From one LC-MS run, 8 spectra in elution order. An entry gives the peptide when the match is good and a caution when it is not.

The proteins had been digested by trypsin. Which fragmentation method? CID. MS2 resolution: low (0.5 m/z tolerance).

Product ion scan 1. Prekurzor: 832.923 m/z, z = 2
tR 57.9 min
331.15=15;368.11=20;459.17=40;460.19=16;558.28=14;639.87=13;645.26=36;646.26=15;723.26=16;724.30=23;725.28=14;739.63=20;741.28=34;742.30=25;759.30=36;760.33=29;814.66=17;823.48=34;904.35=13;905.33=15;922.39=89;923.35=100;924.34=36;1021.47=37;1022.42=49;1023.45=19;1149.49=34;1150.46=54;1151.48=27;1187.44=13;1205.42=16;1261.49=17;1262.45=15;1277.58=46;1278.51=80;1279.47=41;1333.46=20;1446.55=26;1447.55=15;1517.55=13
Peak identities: 331.15 y3, 459.17 y5, 558.28 y6, 645.26 y7, 760.33 y8, 923.35 y9, 1022.42 y10, 1150.46 y11, 1278.51 y12, 639.87 y12 2+, 739.63 y14 2+, 741.28 b7, 904.35 b8, 1205.42 b11, 1333.46 b13, 1446.55 b14, 1517.55 b15, 905.33 y9-H2O, 1261.49 y12-NH3, 368.11 b4-H2O, 723.26 b7-H2O, 724.30 b7-NH3, 1187.44 b11-H2O, 823.48 prec-H2O 2+, 460.19 y5 isotope, 646.26 y7 isotope, 725.28 b7-NH3 isotope, 924.34 y9 isotope, 1023.45 y10 isotope, 1151.48 y11 isotope, 1279.47 y12 isotope, 1447.55 b14 isotope
Proposed sequence: GQTVQQVYN(+0.98)SVGALAK as its M+1 isotope
Probability: 0.90

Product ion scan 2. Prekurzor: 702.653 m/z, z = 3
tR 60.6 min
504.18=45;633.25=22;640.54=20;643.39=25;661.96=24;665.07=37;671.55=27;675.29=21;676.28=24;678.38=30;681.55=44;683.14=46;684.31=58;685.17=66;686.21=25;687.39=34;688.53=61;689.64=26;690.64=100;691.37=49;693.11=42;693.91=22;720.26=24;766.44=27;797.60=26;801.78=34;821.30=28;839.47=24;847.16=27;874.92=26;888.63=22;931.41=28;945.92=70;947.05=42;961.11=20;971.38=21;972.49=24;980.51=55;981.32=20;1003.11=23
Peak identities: 504.18 y4, 633.25 y5, 720.26 y6, 821.30 y7, 665.07 y11 2+, 676.28 b6, 643.39 b11 2+, 801.78 b14 2+, 980.51 b17 2+
Proposed sequence: EKDTMATFECETSEPFIK
Probability: 0.90

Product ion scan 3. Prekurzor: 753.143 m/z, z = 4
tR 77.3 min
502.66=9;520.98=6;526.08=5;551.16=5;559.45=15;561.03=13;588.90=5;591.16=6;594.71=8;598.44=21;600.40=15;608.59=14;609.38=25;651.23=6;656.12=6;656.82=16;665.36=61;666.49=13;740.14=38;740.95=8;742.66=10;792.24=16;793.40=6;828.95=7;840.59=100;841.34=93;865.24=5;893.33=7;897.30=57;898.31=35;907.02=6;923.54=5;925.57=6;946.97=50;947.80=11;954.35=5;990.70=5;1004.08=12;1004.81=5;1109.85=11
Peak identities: 526.08 y5, 742.66 y15 2+, 840.59 y17 2+, 561.03 y17 3+, 946.97 y19 2+, 1109.85 y22 2+, 740.14 y22 3+, 502.66 b10 2+, 559.45 b11 2+, 665.36 b13 2+, 792.24 b8 or y16 2+
Proposed sequence: HIADLAGNPDLVLPVPAFN(+0.98)VIN(+0.98)GGSHAGNK
Probability: 0.35
Close rivals: HIADLAGNPDLVLPVPAFNVIN(+0.98)GGSHAGN(+0.98)K, 0.30; HIADLAGNPDLVLPVPAFN(+0.98)VINGGSHAGNK as its M+1 isotope, 0.10; HIADLAGNPDLVLPVPAFN(+0.98)VINGGSHAGN(+0.98)K, 0.05

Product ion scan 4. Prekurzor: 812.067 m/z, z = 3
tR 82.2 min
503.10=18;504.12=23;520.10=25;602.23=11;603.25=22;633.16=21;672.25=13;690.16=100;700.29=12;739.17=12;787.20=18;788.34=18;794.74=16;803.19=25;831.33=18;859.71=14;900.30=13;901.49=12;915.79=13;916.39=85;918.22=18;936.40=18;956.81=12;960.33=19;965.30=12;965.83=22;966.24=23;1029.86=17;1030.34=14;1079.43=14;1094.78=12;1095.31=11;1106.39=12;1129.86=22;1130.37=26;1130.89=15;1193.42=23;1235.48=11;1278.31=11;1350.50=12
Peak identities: 504.12 y4, 603.25 y5, 831.33 y7, 960.33 y8, 700.29 b6, 787.20 b7, 916.39 b16 2+, 965.30 b17 2+, 1029.86 b18 2+, 1129.86 b20 2+, 672.25 a6 or b12 2+
Proposed sequence: KLETDISQIQGEMEDIVQ(+0.98)EAR as its M+1 isotope
Probability: 0.80
Close rivals: KLETDISQ(+0.98)IQGEMEDIVQEAR as its M+1 isotope, 0.05

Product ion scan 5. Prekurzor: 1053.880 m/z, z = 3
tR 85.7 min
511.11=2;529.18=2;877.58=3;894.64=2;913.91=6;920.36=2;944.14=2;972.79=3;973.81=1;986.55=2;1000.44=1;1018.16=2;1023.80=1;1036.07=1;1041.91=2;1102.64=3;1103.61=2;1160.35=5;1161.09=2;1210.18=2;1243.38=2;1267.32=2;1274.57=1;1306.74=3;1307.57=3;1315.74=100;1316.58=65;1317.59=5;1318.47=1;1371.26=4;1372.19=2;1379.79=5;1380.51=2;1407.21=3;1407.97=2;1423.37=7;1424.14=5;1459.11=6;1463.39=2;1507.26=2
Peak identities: 894.64 y17 2+, 1102.64 y21 2+, 1160.35 y22 2+, 1267.32 y24 2+, 1315.74 y25 2+, 877.58 y25 3+, 1379.79 y26 2+, 1423.37 y27 2+, 1459.11 y28 2+, 529.18 b5, 1407.21 b27 2+, 1306.74 y25-H2O 2+
Proposed sequence: ELASQPDVDGFLVGGASLKPEFVDIIN(+0.98)AKQ as its M+1 isotope
Probability: 0.90

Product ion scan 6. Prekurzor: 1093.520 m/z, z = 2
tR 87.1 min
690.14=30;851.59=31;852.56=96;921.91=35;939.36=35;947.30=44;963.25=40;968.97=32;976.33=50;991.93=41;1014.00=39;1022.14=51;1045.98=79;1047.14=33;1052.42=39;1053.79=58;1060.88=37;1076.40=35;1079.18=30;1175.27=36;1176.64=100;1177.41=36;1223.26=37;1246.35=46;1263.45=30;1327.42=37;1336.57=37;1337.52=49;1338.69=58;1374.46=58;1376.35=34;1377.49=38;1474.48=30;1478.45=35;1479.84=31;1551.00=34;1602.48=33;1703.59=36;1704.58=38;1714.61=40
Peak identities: none
Proposed sequence: unassigned

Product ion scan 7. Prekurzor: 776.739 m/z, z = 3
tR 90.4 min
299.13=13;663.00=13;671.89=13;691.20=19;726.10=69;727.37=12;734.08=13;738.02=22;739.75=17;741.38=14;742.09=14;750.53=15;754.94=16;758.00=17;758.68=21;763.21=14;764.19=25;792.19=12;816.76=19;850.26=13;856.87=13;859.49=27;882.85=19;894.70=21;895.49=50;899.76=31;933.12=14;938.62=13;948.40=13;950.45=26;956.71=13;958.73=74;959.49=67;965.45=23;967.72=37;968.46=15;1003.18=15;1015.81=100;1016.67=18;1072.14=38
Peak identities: 948.40 y8, 958.73 y16 2+, 1015.81 y17 2+, 1072.14 y18 2+, 299.13 b3, 691.20 b12 2+, 726.10 b13 2+, 965.45 b9-NH3, 859.49 y14 2+ or y7-H2O
Proposed sequence: ANLLQAEIEELRATLEQ(+0.98)TER
Probability: 0.80
Close rivals: ANLLQ(+0.98)AEIEELRATLEQTER, 0.05

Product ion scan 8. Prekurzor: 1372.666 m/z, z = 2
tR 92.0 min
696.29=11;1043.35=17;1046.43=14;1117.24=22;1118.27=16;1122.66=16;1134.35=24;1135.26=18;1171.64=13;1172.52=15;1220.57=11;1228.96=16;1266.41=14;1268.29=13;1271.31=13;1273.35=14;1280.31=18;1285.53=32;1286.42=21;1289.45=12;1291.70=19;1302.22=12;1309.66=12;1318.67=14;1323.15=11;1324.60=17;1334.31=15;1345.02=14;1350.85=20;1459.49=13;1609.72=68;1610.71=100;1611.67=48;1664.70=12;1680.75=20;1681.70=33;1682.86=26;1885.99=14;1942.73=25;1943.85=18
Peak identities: 1043.35 y9, 1172.52 y10, 1285.53 y11, 1610.71 y14, 1681.70 y15, 1885.99 y17, 1942.73 y18, 1122.66 y21 2+, 1228.96 y23 2+, 1134.35 b12, 1459.49 b15, 1664.70 y15-NH3, 1117.24 b12-NH3, 1118.27 b12-NH3 isotope, 1135.26 b12 isotope, 1286.42 y11 isotope, 1611.67 y14 isotope, 1682.86 y15 isotope, 1943.85 y18 isotope
Proposed sequence: DATNVGDEGGFAPN(+0.98)ILENNEALELLK
Probability: 0.45
Close rivals: DATN(+0.98)VGDEGGFAPNILENNEALELLK, 0.25